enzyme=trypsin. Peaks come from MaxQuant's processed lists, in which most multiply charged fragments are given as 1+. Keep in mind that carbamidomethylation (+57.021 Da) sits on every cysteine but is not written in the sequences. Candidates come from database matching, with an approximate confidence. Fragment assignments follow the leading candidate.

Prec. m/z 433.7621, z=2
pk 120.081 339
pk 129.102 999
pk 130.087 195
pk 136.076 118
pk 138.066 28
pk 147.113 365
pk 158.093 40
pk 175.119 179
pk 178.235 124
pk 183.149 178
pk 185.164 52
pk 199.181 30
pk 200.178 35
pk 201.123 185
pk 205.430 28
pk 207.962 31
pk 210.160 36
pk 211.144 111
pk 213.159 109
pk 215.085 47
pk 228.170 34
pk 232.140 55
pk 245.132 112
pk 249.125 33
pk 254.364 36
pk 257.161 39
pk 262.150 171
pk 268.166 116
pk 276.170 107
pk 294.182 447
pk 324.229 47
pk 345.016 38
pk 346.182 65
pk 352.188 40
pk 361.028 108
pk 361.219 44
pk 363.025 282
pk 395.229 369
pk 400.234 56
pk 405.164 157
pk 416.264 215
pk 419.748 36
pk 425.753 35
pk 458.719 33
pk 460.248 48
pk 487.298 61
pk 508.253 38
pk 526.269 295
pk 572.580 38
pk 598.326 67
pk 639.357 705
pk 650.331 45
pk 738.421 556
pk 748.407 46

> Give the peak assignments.
147.113 (y1+); 294.182 (y2+); 395.229 (y3+); 526.269 (y4+); 639.357 (y5+); 738.421 (y6+); 228.170 (b2+); 129.102 (y1-H2O+); 130.087 (y1-NH3+); 276.170 (y2-H2O+); 210.160 (b2-H2O+); 211.144 (b2-NH3+); 324.229 (b3-NH3+); 200.178 (a2+); 185.164 (internal VI-CO); 213.159 (internal VI); 245.132 (internal IM); 249.125 (internal TF); 346.182 (internal IMT); 120.081 (imm(F))

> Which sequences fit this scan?
  KVIMTFK: 0.95
  KVLMTFK: 0.05
The I/L forms fit the peaks equally well.